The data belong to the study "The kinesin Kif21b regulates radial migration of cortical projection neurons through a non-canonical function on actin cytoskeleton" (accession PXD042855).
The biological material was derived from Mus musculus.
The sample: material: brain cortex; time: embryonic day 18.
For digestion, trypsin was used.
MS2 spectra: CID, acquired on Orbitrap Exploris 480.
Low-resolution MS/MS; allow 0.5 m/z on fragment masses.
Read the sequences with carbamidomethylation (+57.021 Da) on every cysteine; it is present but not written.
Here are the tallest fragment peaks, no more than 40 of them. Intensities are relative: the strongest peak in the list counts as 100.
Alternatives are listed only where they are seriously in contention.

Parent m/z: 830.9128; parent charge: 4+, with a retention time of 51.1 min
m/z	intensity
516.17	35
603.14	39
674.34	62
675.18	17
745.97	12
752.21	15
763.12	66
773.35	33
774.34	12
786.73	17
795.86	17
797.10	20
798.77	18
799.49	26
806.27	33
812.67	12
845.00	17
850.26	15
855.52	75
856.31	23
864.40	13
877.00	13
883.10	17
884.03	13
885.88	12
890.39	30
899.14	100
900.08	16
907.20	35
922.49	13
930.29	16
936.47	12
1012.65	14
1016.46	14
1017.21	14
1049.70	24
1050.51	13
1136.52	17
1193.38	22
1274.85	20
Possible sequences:
- AITSAQGEHQINQM(+15.99)ALSPSGSM(+15.99)LYVASGNAVR: 90%
Modifications: oxidation on M14 and oxidation on M22 | Theoretical neutral mass: 3319.5925 Da | Matched intensity: 58% | Cleavages seen: 10 of 31 | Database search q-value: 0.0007 | Source protein: Kinesin-like protein KIF21B (Kif21b, Q9QXL1) | Measured neutral mass: 3319.622 Da | Order not fixed by the main ion series: A1-T3, S4-I11, N12-A15, P18-L23, G28-R32
Fragment ions: 516.17: y5 | 603.14: y6 | 674.34: y7 | 773.35: y8 | 936.47: y9 | 806.27: y16++ | 1012.65: y29+++ | 1136.52: b11 | 798.77: b15++ | 855.52: b16++ | 899.14: b17++ | 1193.38: b23++ | 1274.85: b24++ | 763.12: y15++ or b14++ | 675.18: y7 iso1 | 774.34: y8 iso1